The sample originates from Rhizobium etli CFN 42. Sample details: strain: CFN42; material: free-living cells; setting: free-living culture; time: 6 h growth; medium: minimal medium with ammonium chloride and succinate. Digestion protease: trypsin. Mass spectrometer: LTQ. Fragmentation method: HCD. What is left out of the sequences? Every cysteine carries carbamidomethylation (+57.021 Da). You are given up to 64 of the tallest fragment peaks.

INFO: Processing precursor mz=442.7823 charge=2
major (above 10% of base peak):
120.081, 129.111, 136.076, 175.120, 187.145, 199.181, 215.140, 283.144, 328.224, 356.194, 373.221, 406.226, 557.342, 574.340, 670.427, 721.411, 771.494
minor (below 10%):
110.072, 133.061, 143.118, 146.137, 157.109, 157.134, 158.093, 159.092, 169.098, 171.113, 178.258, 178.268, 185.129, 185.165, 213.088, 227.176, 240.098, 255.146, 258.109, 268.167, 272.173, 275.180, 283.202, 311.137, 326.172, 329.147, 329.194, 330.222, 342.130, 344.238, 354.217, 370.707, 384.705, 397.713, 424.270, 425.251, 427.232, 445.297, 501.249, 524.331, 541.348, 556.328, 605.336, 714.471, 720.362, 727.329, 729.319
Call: TLILAPTR [90%]
Mods: none
Chemical formula: C40H73N11O11
Backbone bonds with an ion: 4 of 7
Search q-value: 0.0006
Measured neutral mass: 883.550 Da
Order not shown by the fragments: T1-L2, L4-A5, P6-T7
Ions assigned:
  157.109 y1-H2O
  157.134 int(LA-CO)
  158.093 y1-NH3
  169.098 int(AP)
  175.120 y1
  185.129 int(LA)
  187.145 a2
  199.181 int(LI-CO)
  215.140 b2
  227.176 int(LI)
  328.224 b3
  356.194 y3-NH3
  373.221 y3
  427.232 y4-NH3
  557.342 y5
  670.427 y6